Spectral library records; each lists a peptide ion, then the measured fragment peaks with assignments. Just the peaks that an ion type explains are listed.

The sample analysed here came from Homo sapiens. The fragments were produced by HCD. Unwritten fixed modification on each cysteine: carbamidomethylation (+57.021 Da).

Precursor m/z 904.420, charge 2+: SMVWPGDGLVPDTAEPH
110.07 18 imm H
156.08 52 y1
159.09 509 imm W
191.08 167 a2
219.08 547 b2
235.12 136 y2-H2O
253.13 607 y2
258.16 34 int(VW-CO)
270.11 181 int(PGD)
286.15 53 int(VW)
314.13 29 int(PDT)
318.15 677 b3
440.21 214 int(PGDGL)
456.19 34 int(WPGD)
476.23 41 a4
504.23 324 b4
514.22 126 int(PDTAE)
539.28 349 int(PGDGLV)
554.26 67 y5
652.81 467 y13++
745.85 279 y14++
766.33 999 y7
865.40 194 y8
1035.51 162 y10
1207.56 63 y12
1304.61 960 y13
Confidence: very strong

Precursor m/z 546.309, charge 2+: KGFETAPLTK
120.08 119 imm F
129.10 999 y1-H2O
130.09 205 y1-NH3
147.11 471 y1
169.10 59 b2-NH3
186.12 53 b2
230.15 145 y2-H2O
248.16 517 y2
312.19 52 int(PLT)
333.19 46 b3
440.29 58 y4-H2O
458.30 510 y4
529.34 41 y5
537.30 157 parent-H2O++
537.80 572 parent-NH3++
630.38 266 y6
634.32 446 b6
826.44 49 b8-H2O
844.45 463 b8
906.50 199 y8
927.49 71 b9-H2O
945.50 240 b9
963.51 776 y9
Confidence: very strong

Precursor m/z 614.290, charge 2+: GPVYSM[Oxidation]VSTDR
127.09 380 a2
136.08 81 imm Y
155.08 999 b2
169.13 112 int(PV-CO)
175.12 197 y1
197.13 72 int(PV)
226.16 289 a3
236.14 33 b3-H2O
254.15 469 b3
273.13 19 y2-NH3
290.15 29 y2
389.22 191 a4
391.20 59 y3
417.22 75 b4
476.26 21 a5
478.23 272 y4
478.72 33 y8-H2O++
487.72 73 y8++
504.25 18 b5
577.30 245 y5
582.29 71 parent-CH4SO++
585.78 74 y10++
605.29 33 parent-H2O++
660.34 109 y6-CH4SO
724.34 211 y6
747.37 562 y7-CH4SO
793.36 25 y7-H2O
811.37 733 y7
910.43 633 y8-CH4SO
956.42 31 y8-H2O
974.43 905 y8
1009.51 115 y9-CH4SO
1073.50 250 y9
Confidence: very strong